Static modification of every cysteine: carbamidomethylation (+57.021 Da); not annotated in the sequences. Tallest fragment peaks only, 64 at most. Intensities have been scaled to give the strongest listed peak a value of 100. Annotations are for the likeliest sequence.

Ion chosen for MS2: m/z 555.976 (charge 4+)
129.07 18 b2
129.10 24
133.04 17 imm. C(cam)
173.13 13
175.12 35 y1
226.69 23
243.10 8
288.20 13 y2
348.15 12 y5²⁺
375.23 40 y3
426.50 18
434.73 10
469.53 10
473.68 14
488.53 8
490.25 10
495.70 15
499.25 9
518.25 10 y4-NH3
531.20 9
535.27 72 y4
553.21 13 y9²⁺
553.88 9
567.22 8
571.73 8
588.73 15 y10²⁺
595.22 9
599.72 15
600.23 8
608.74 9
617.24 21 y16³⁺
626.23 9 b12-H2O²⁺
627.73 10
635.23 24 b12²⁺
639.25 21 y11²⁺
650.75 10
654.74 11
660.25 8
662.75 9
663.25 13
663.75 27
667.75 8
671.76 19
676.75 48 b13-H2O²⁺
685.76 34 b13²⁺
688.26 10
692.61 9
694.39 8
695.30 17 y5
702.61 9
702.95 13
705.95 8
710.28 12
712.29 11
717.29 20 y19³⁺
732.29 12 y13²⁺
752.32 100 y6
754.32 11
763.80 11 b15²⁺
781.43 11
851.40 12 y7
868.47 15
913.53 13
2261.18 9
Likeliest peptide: AGNEKEEGETADTVGCCSLR with a calcium ion in place of two protons (+37.947 Da) (unlocalised)
Chance of being right: 0.90
Protein match: DNA topoisomerase 1 (TOP1, P11387); Position in protein: 489-508; Organism: Homo sapiens; Precursor neutral mass: 2219.875 Da

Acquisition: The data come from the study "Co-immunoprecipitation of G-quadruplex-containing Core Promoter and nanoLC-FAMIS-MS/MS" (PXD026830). Sample from Homo sapiens. The study asks how G-quadruplex structures in core promoter DNA influence transcription by identifying nuclear proteins that bind a biotin-labeled G4-forming core promoter DNA. Pull-downs with HEK293T nuclear extract were done with or without the G4-stabilizing ligand TMPyP4 (20 µM). Biotinylated G4-containing core promoter DNA on streptavidin beads incubated with HEK293T nuclear extract ± TMPyP4; on-bead two-step trypsin digestion in urea, C18 StageTip desalting; EASY-nLC Hypersil GOLD C18, 3 h gradient, Orbitrap Exploris 480 with FAIMS Pro. Recorded for this sample: strain: HEK293T; material: nuclear extract; extract: pull-down with biotinylated G4-containing core promoter DNA; treatment: vehicle (DMSO). Protease used: trypsin. The spectra come from Orbitrap Exploris 480, and fragmentation was by HCD.